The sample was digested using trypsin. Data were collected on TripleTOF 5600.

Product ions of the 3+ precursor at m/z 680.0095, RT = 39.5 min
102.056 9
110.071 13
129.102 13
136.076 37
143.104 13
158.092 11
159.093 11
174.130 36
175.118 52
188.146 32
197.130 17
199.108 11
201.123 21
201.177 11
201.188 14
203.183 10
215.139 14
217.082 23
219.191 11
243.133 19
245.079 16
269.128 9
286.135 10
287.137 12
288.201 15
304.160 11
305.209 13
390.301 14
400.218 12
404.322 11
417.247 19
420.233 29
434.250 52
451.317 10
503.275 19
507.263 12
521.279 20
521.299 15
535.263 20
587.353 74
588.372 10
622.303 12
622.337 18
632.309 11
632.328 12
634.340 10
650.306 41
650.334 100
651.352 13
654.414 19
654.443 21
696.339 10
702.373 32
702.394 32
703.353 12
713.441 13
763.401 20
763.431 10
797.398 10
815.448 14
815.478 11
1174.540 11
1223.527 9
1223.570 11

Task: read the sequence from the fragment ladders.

With m/z 680.0095 and charge 3+, the precursor has a neutral mass of 2037.007 Da.

y series (read from the C-terminus; start 19.018, water plus a proton):
y1 175.118: +156.100 = R
y2 304.160: +129.042 = E
y3 417.247: +113.087 = L/I
y5 587.353: +170.106 = a gap that could be A + V, or G + L/I
y6 702.373: +115.020 = D
y7 815.448: +113.075 = L/I
y? 1174.540: +359.092 = a stretch that the mass alone does not identify
MH+ - last y ion: 863.47 = a stretch that the mass alone does not identify

b series, read from the N-terminus, beginning at a proton (1.007):
b1 434.250: +433.243 = E with the terminal +304.21
b2 521.279: +87.029 = S
b3 650.334: +129.055 = E
b4 763.401: +113.067 = L/I

From b 763.401, y 1174.540 and the neutral mass: 101.08 = T

Together the steps give [+304.2054]-ESELT<359.092>LD<170.106>LER, with each open stretch written as its mass. I and L are not distinguished.

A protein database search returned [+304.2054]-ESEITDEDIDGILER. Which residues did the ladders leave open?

The gap of 359.092 is DED, calculated 359.096.
The gap of 170.106 is GI, calculated 170.106.
Peptide mass: 2037.006 Da (calculated).

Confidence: 0.99
Annotation:
175.118,y1
304.160,y2
417.247,y3
587.353,y5
702.373,y6
815.448,y7
1174.540,y10
434.250,b1
521.279,b2
650.334,b3
763.401,b4
1223.570,b8
158.092,y1-NH3
287.137,y2-NH3
400.218,y3-NH3
503.275,b2-H2O
632.328,b3-H2O
622.337,a3
215.139,int IT
217.082,int SE
243.133,int EI
286.135,int IDG
102.056,imm E
305.209,cleaved tag